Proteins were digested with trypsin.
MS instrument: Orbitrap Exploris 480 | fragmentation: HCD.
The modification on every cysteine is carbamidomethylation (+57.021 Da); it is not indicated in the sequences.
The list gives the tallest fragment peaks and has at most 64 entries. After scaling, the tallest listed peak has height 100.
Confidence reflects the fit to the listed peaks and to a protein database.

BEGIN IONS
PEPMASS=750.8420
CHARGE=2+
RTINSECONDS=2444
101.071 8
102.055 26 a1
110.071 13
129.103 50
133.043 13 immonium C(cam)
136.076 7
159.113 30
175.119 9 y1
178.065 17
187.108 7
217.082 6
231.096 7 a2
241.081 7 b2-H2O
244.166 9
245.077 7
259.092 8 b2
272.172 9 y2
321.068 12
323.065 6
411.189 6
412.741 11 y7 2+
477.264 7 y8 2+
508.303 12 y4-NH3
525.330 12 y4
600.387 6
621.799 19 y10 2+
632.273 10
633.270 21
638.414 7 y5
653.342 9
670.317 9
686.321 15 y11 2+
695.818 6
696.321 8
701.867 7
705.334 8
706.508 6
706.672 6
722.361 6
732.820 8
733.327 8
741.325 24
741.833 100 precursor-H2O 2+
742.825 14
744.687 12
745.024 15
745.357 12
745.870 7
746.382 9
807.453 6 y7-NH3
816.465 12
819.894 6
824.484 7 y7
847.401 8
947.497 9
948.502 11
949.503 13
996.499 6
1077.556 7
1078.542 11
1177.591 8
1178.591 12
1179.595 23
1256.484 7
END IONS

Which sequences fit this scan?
{"EECEEGEIPRPR": "very high"}

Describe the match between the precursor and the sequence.
Compared with the calculated m/z (750.8410), the error amounts to +1.3 ppm.